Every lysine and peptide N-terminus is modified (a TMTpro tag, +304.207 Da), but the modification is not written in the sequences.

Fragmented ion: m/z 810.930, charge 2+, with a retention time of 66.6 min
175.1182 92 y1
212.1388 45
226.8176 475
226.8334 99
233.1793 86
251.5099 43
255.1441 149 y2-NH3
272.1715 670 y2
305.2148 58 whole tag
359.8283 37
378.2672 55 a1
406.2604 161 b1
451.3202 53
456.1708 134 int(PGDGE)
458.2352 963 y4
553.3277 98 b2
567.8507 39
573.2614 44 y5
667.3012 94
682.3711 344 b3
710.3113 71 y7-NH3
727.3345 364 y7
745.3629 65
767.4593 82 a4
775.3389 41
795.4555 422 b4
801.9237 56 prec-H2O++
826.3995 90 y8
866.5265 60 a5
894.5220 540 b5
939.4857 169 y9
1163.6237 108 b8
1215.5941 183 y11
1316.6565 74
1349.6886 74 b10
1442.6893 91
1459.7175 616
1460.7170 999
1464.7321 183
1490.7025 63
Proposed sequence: TFELVPGDGEPR (prob. 99%)
Elemental formula: C66[13C]7H114N16[15N]2O23
Calculated monoisotopic mass: 1619.8480 Da
Backbone bonds with an ion: 9 of 11
Precursor neutral mass: 1619.845 Da
Order taken from the database: P6-G7, G9-E10

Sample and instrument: Protein digestion was performed with trypsin. Instrument = Orbitrap Fusion Lumos.